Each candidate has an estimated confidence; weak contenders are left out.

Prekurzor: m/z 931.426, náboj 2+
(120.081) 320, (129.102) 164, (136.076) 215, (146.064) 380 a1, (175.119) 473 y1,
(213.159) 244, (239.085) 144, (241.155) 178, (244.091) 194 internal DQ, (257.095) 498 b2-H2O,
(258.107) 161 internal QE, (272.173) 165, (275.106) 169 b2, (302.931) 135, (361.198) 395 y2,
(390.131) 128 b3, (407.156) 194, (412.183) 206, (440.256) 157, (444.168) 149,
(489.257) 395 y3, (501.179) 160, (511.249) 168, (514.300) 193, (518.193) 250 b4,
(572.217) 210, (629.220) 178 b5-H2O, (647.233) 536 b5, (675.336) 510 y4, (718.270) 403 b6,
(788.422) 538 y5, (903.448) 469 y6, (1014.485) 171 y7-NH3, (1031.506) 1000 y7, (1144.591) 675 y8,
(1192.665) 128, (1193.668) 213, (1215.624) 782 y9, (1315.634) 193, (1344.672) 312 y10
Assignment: [Acetyl]-MTDQEAIQDLWQWR [90%]
Molecular formula: C82H120N22O26S; Calculated monoisotopic mass: 1860.8465 Da; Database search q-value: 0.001; Protein: Nucleophosmin (NPM1, P06748); Residues: 278-291; Observed mass: 1860.837 Da; Order taken from the database: M1-T2

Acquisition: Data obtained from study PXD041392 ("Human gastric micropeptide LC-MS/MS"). The sample under study is from Homo sapiens. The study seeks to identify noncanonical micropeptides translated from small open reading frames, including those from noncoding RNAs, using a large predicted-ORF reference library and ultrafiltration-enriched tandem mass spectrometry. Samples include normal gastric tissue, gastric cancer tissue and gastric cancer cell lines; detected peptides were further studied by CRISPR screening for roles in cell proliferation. The sample: extract: 3-10 kDa ultrafiltration fraction. Protease for the digest: trypsin. MS/MS on Orbitrap Fusion Lumos, fragmentation by HCD.